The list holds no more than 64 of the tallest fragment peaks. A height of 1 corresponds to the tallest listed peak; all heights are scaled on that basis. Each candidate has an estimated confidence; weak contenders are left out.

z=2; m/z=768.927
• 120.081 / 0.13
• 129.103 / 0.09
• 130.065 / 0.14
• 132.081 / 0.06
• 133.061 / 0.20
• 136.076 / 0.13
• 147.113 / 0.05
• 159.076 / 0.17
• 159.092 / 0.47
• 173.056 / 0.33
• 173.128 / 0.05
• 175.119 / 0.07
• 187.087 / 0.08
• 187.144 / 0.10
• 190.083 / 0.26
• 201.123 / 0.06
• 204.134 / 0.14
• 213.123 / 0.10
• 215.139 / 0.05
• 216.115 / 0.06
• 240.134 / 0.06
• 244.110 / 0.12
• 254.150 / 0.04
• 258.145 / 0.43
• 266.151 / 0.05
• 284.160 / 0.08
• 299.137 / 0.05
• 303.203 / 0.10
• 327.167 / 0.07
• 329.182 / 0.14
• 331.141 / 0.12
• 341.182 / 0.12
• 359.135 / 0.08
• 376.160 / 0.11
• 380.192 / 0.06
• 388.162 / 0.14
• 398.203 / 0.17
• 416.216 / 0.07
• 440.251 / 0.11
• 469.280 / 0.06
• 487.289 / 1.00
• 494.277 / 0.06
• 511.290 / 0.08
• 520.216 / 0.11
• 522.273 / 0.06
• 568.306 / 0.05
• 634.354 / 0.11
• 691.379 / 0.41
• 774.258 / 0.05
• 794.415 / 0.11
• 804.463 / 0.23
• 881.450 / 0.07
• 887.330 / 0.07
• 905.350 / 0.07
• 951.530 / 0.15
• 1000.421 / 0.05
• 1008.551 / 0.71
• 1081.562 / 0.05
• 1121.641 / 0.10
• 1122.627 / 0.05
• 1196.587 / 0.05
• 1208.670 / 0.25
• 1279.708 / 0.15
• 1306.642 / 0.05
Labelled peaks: y5 (487.29) | y10 (1008.55) | b3 (258.15) | y7 (691.38) | y12 (1208.67) | y8 (804.46) | b2 (159.08) | b5-18 (398.20) | y13 (1279.71) | y9 (951.53) | y2 (204.13) | b4 (329.18) | imm. F (120.08) | int. PSVG (341.18) | y6 (634.35) | y11 (1121.64) | y3 (303.20) | y1-18 (129.10) | int. PSV (284.16) | b6-18 (511.29) | b5 (416.22) | y5-18 (469.28) | b3-18 (240.13) | int. SI (201.12) | int. PSV-18 (266.15) | y1 (147.11) | int. SI-28 (173.13) | b7-18 (568.31)
Peptide candidates:
#1 TGVASIGFIGFPSVGK: 0.99
Mods: none | Formula: C72H113N17O20 | Monoisotopic mass: 1535.8348 Da | From protein: Ribosome-interacting GTPase 1 (SMACR_06440, A0A8S8ZH92) | Protein's organism: Sordaria macrospora | Measured neutral mass: 1535.839 Da | Order not shown by the fragments: T1-G2, P12-S13

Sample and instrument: Species sampled: Sordaria macrospora. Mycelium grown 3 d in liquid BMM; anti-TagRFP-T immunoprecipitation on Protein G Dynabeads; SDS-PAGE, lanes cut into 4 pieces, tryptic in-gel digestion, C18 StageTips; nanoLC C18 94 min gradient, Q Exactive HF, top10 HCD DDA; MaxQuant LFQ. The proteins underwent trypsin digestion. MS instrument: Q Exactive HF. Fragments with a clear isotope pattern were recalculated as singly charged ions.